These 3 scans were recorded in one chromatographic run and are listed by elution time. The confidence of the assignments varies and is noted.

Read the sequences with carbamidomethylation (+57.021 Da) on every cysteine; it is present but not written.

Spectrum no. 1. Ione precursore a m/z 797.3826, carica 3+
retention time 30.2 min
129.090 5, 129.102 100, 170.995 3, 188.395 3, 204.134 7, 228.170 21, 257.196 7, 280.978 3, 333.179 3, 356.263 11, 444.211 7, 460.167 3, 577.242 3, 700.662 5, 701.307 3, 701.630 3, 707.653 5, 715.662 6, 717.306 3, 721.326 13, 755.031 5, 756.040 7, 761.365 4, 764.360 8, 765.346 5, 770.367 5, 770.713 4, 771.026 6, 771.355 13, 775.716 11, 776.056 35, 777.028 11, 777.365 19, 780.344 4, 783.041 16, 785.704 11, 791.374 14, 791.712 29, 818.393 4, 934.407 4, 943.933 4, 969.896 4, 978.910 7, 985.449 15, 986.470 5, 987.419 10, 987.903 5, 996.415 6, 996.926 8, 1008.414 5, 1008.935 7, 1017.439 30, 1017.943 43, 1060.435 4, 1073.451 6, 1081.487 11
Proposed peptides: no reliable match

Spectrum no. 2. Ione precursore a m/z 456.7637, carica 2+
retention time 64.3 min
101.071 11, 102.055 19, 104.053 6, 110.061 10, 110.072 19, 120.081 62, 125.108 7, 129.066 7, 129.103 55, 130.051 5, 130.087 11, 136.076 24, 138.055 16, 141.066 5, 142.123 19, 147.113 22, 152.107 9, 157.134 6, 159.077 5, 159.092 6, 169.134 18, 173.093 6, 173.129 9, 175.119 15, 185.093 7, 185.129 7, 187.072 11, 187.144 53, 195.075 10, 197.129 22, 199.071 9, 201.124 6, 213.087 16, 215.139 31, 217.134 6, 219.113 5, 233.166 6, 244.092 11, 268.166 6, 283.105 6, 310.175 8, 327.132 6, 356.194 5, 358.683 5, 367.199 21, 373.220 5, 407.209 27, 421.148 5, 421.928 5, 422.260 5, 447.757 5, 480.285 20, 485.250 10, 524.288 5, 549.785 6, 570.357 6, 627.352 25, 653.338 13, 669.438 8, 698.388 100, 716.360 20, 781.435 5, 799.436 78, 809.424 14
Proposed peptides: {"LTAFLGYK": 0.99}
Share of listed intensity explained: 56%
Bond coverage: 7 of 7
Interpreted peaks:
101.071 11 unassigned, 102.055 19 unassigned, 104.053 6 unassigned, 110.061 10 unassigned, 110.072 19 unassigned, 120.081 62 imm. F, 125.108 7 unassigned, 129.066 7 unassigned, 129.103 55 y1-H2O, 130.051 5 unassigned, 130.087 11 y1-NH3, 136.076 24 imm. Y, 138.055 16 unassigned, 141.066 5 unassigned, 142.123 19 unassigned, 147.113 22 y1, 152.107 9 unassigned, 157.134 6 unassigned, 159.077 5 unassigned, 159.092 6 unassigned, 169.134 18 unassigned, 173.093 6 internal TA, 173.129 9 unassigned, 175.119 15 unassigned, 185.093 7 unassigned, 185.129 7 unassigned, 187.072 11 unassigned, 187.144 53 a2, 195.075 10 unassigned, 197.129 22 b2-H2O, 199.071 9 unassigned, 201.124 6 unassigned, 213.087 16 unassigned, 215.139 31 b2, 217.134 6 unassigned, 219.113 5 internal AF, 233.166 6 unassigned, 244.092 11 unassigned, 268.166 6 b3-H2O, 283.105 6 unassigned, 310.175 8 y2, 327.132 6 unassigned, 356.194 5 unassigned, 358.683 5 unassigned, 367.199 21 y3, 373.220 5 unassigned, 407.209 27 unassigned, 421.148 5 unassigned, 421.928 5 unassigned, 422.260 5 unassigned, 447.757 5 precursor-H2O++, 480.285 20 y4, 485.250 10 unassigned, 524.288 5 unassigned, 549.785 6 unassigned, 570.357 6 unassigned, 627.352 25 y5, 653.338 13 unassigned, 669.438 8 unassigned, 698.388 100 y6, 716.360 20 unassigned, 781.435 5 unassigned, 799.436 78 y7, 809.424 14 unassigned

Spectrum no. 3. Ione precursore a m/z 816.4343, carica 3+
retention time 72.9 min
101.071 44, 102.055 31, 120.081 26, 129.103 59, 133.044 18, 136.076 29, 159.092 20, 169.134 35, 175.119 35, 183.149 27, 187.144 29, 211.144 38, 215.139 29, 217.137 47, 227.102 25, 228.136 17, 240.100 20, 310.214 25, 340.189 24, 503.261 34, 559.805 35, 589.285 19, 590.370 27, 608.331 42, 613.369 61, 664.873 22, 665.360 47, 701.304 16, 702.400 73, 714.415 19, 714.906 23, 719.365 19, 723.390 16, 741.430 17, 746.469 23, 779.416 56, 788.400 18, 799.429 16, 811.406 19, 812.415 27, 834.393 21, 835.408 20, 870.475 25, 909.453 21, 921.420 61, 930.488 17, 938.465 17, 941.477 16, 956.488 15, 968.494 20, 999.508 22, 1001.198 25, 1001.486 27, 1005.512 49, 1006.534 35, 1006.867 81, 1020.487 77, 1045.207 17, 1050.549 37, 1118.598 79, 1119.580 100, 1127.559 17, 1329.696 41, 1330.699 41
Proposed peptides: {"GHRIESVPELPLVVSDSAEGVEK": 0.90}
Share of listed intensity explained: 39%
Bond coverage: 9 of 22
Interpreted peaks:
101.071 44 unassigned, 102.055 31 imm. E, 120.081 26 unassigned, 129.103 59 y1-H2O, 133.044 18 unassigned, 136.076 29 unassigned, 159.092 20 unassigned, 169.134 35 unassigned, 175.119 35 unassigned, 183.149 27 unassigned, 187.144 29 unassigned, 211.144 38 unassigned, 215.139 29 unassigned, 217.137 47 unassigned, 227.102 25 unassigned, 228.136 17 unassigned, 240.100 20 unassigned, 310.214 25 internal PLV, 340.189 24 internal PEL, 503.261 34 b9++, 559.805 35 b10++, 589.285 19 unassigned, 590.370 27 unassigned, 608.331 42 b11++, 613.369 61 unassigned, 664.873 22 b12++, 665.360 47 y13++, 701.304 16 unassigned, 702.400 73 unassigned, 714.415 19 b13++, 714.906 23 unassigned, 719.365 19 y7, 723.390 16 unassigned, 741.430 17 unassigned, 746.469 23 unassigned, 779.416 56 b7, 788.400 18 unassigned, 799.429 16 unassigned, 811.406 19 unassigned, 812.415 27 unassigned, 834.393 21 y8, 835.408 20 unassigned, 870.475 25 unassigned, 909.453 21 unassigned, 921.420 61 y9, 930.488 17 unassigned, 938.465 17 unassigned, 941.477 16 unassigned, 956.488 15 unassigned, 968.494 20 unassigned, 999.508 22 b19-H2O++, 1001.198 25 unassigned, 1001.486 27 unassigned, 1005.512 49 b9, 1006.534 35 unassigned, 1006.867 81 unassigned, 1020.487 77 y10, 1045.207 17 unassigned, 1050.549 37 unassigned, 1118.598 79 b10, 1119.580 100 unassigned, 1127.559 17 unassigned, 1329.696 41 y13, 1330.699 41 y13 13C

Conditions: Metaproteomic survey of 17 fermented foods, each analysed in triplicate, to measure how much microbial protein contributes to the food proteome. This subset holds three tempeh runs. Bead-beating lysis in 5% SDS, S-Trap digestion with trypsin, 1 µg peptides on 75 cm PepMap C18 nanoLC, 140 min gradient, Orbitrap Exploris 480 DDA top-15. Proteins were subjected to digestion with trypsin. The instrument was Orbitrap Exploris 480, and the fragmentation method was HCD.